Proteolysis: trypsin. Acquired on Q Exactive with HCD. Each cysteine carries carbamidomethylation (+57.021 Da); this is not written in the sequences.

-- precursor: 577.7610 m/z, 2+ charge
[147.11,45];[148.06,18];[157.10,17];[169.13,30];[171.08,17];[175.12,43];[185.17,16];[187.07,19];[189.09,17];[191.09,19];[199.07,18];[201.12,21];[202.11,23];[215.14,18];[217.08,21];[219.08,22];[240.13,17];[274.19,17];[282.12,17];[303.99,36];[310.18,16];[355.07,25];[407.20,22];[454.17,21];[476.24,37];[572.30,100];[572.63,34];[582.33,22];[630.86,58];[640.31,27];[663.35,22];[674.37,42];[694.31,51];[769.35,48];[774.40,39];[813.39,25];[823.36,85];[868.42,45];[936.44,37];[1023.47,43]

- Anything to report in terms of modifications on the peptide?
  Modifications to report: none.

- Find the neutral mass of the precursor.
  First m/z − 1.00728, then × 2: 1153.507 Da.

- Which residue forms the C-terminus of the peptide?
  Arginine, symbol R.

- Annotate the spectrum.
  175.12: y1+
694.31: y5+
823.36: y6+
936.44: y7+
1023.47: y8+
219.08: b2+
191.09: a2+

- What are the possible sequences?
  MSIEEENFR
Conf.: 99%
Alternative assignments: n/a